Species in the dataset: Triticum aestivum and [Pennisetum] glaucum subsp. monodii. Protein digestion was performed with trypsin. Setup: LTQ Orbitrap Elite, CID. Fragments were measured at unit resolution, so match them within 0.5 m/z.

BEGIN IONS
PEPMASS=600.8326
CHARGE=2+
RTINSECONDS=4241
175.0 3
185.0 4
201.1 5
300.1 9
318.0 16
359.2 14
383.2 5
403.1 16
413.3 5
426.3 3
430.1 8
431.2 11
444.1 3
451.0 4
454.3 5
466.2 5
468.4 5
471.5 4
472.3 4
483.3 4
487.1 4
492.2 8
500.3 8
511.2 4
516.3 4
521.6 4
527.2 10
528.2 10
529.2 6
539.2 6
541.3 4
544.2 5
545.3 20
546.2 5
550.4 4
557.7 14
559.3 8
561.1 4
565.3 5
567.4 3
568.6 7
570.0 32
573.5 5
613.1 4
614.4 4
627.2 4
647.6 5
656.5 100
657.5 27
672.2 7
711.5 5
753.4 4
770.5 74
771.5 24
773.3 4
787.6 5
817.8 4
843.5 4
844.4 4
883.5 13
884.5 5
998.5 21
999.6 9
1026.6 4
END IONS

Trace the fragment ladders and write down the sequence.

Taking the precursor at m/z 600.8326 with its charge of 2+, we get a neutral mass of 1199.651 Da.

In the y series, reading runs from the C-terminus and begins at water plus a proton (19.018):
y? 359.2: +340.2 = a gap of unknown composition
y? 472.3: +113.1 = L/I
y? 559.3: +87.0 = S
y? 656.5: +97.2 = P
y? 770.5: +114.0 = N
y? 883.5: +113.0 = L/I
y? 998.5: +115.0 = D
End of the y ladder to MH+: 202.2 = a gap consistent with A + M, or C + V, or D + S, or T + T

For the b series, read from the N-terminus and start from a proton (1.007):
b? 318.0: +317.0 = a gap consistent with M + W
b? 431.2: +113.2 = L/I
b? 545.3: +114.1 = N
b? 1026.6: +481.3 = a gap of unknown composition
From the end of the b ladder to the whole peptide (MH+, less water): 156.0 = R

b 1026.6 plus y 359.2 differs from the neutral mass plus two protons by 184.1 = a gap consistent with A + L/I, or P + S

Combined: {202.2}DLNPSL{184.1}R. These steps give only the mass of each gap. Read L as L or I.

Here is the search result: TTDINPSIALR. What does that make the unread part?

202.2 Da is TT, whose residues add up to 202.095.
184.1 Da is AL, whose residues add up to 184.121.
The peptide's calculated mass is 1199.651 Da.

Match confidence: 99%
Peak labels: 185.0 (b2-H2O), 300.1 (b3-H2O), 318.0 (b3), 359.2 (y3), 403.1 (a4), 413.3 (b4-H2O), 431.2 (b4), 454.3 (y4-H2O), 472.3 (y4), 500.3 (y9^2), 527.2 (b5-H2O), 528.2 (b5-NH3), 545.3 (b5), 546.2 (b5 13C), 559.3 (y5), 656.5 (y6), 657.5 (y6 13C), 711.5 (b7-H2O), 753.4 (y7-NH3), 770.5 (y7), 771.5 (y7 13C), 883.5 (y8), 884.5 (y8 13C), 998.5 (y9), 999.6 (y9 13C), 1026.6 (b10)